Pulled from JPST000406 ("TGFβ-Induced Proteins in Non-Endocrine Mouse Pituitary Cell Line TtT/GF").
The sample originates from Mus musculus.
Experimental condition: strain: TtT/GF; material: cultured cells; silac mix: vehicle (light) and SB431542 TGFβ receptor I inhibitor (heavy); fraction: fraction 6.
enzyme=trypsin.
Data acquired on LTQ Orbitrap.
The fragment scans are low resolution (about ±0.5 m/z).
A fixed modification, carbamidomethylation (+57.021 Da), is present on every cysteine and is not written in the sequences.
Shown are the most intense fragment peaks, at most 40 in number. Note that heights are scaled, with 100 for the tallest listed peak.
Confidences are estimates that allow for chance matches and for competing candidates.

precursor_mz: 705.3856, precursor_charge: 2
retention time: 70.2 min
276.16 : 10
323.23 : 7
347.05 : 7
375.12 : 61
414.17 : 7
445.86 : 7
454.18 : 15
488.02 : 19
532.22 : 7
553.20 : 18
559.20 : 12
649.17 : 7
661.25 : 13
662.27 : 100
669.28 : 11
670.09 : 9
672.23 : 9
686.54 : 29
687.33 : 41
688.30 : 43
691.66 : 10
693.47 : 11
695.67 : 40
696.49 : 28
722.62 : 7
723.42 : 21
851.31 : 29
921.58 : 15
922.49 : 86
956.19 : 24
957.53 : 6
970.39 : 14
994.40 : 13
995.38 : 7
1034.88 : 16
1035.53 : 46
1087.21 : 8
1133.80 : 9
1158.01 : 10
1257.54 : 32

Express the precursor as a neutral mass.
Neutral mass = 2 × (m/z − 1.00728) = 1408.757 Da.

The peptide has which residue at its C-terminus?
K (lysine).

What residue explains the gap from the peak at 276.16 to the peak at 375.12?
It works out to 98.96, which fits valine (V) (residue mass 99.07).

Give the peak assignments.
323.23 y3; 454.18 y4; 553.20 y5; 723.42 y7; 851.31 y8; 922.49 y9; 1035.53 y10; 276.16 b2; 375.12 b3; 488.02 b4; 559.20 b5; 687.33 b6; 956.19 b9; 1087.21 b10; 1257.54 b12; 649.17 y6-NH3; 669.28 b6-H2O; 347.05 a3

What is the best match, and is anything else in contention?
CDVIAQGIVMAVK(+6.02) (prob. 99%)